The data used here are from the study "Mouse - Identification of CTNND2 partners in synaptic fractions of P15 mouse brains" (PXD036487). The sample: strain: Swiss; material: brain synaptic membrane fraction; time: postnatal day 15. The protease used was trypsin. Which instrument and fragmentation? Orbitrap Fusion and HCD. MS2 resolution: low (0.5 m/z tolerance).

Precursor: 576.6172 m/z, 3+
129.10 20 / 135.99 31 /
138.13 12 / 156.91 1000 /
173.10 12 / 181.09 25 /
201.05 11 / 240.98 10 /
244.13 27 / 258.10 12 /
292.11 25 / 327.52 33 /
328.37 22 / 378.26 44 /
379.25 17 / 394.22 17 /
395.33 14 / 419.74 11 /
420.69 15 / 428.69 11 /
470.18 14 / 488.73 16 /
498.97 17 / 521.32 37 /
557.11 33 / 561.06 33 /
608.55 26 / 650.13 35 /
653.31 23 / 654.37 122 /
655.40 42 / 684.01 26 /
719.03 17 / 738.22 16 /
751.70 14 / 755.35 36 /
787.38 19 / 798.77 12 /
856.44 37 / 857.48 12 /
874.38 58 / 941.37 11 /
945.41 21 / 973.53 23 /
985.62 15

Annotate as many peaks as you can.
ion	m/z
y(5)	557.11
y(6)	654.37
y(7)	755.35
y(7)++	378.26
b(8)	874.38
b(9)	973.53
y(1)-H2O	129.10
b(8)-H2O	856.44
y(6) 13C	655.40
b(8)-H2O 13C	857.48

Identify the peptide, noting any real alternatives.
1) TRPESICSVTPSGHEK 99%

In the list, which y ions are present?
y5, y6 and y7.

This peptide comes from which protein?
Plekha5 protein (Plekha5, Q8CIA7), residues 212 to 227.

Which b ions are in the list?
b8 and b9.